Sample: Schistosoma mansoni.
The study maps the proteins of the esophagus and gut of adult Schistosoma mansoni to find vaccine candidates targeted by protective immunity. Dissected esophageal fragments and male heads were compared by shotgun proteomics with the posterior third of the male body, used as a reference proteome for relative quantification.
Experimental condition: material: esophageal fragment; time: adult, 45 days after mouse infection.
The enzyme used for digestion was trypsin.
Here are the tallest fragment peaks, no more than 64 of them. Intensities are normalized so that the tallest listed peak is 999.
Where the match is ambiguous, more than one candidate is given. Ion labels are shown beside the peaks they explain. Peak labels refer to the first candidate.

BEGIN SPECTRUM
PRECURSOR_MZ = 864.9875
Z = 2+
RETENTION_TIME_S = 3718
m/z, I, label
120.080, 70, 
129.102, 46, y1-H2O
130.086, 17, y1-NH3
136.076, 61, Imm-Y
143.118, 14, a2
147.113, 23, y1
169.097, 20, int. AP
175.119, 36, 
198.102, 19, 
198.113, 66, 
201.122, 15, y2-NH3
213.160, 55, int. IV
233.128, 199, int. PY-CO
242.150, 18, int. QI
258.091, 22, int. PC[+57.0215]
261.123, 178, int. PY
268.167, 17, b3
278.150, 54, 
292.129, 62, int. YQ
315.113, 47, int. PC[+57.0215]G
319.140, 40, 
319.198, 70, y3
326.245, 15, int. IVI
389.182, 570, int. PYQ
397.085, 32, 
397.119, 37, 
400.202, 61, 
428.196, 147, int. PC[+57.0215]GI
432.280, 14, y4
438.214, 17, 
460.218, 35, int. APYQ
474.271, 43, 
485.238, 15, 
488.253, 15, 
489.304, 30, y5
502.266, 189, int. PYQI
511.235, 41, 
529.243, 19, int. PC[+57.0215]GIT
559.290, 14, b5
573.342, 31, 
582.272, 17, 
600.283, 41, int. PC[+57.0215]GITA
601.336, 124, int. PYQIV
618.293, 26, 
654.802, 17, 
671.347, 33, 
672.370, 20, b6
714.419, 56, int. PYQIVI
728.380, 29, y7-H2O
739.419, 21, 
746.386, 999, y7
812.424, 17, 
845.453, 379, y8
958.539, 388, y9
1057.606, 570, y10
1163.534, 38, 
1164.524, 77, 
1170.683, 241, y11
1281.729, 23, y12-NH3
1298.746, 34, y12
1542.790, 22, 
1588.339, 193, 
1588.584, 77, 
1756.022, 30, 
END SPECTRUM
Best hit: VAPYQIVIVPC[+57.0215]GITAK - 0.99
PTMs: carbamidomethylation on C11
Calculated mass: 1727.9644 Da
Error: -2.3 ppm
Intensity explained: 81%
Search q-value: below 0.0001
Observed mass: 1727.960 Da
Order not shown by the fragments: V1-P3, P10-C11, T14-A15